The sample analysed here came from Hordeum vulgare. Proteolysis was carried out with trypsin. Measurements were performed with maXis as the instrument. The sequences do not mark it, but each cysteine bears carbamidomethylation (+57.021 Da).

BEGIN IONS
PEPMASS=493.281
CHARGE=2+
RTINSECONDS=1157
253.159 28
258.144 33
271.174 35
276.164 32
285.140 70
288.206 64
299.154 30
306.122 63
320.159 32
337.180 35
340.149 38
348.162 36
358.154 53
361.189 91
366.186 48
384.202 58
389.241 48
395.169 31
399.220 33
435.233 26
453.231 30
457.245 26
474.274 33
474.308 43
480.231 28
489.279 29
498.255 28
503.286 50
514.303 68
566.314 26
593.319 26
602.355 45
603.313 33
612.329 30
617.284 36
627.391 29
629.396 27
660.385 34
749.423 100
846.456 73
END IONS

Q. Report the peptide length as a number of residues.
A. 8 residues in total.

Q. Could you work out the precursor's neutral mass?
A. 984.547 Da [(m/z − 1.00728) × 2].

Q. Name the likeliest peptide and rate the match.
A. VHFVNLEK
Probability: 0.99
Alternatives: none found

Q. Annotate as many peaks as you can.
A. y3 +LEK 389.241 | y4 +N 503.286 | y5 +V 602.355 | y6 +F 749.423 | b3 +VHF 384.202 | y2-H2O 258.144 | y7-NH3²⁺ 435.233 | internal FVN 361.189 | internal FVNL 474.274

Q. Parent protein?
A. FRIGIDA-like protein (LOC123450688, A0A8I7B466), residues 52 to 59.

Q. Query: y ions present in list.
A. y3, y4, y5 and y6.

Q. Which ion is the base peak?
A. The ion observed at m/z 749.423 is y6. It represents the last 6 residues (FVNLEK), charge 1+.

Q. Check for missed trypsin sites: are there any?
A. None present.